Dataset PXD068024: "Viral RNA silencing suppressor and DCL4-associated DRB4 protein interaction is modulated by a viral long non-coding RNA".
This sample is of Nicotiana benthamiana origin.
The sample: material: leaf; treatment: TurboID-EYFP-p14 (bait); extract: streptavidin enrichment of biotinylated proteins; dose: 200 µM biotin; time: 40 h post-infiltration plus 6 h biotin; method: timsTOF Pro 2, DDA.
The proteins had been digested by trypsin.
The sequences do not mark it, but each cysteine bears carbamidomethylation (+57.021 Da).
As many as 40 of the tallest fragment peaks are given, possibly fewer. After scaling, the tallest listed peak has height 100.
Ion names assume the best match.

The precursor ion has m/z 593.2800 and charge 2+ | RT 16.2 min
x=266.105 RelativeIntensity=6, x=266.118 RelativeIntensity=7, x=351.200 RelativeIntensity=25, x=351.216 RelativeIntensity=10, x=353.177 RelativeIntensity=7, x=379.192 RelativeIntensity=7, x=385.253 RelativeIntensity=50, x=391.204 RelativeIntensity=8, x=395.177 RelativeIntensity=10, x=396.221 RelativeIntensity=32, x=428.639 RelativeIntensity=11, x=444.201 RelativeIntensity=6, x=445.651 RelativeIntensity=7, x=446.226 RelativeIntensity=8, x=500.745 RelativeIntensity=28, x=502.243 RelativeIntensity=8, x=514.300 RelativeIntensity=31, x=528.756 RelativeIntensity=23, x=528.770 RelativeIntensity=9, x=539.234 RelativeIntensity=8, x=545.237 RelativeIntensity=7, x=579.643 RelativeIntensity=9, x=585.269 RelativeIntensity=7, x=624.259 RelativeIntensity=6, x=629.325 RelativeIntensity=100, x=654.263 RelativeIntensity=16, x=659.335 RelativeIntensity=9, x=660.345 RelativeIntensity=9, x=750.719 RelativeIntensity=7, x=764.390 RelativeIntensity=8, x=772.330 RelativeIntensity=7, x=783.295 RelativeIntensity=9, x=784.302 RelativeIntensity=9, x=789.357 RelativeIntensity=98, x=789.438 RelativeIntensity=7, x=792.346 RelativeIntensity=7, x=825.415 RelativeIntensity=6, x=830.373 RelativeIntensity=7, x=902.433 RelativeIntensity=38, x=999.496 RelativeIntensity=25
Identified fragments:
y3	385.25
y4	514.30
y5	629.33
y6	789.36
y6^2+	395.18
y7	902.43
y8	999.50
y9^2+	528.76
y6-17	772.33
b3-18	266.12
b4-18	379.19
b5-18	539.23
b6-18	654.26
b7-18	783.30
Likeliest peptide: EGPLCDEPIR (0.99)
Monoisotopic mass: 1184.5496 Da
Cleavages seen: 7 of 9
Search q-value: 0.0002
Residues whose order the peaks leave open: P8-R10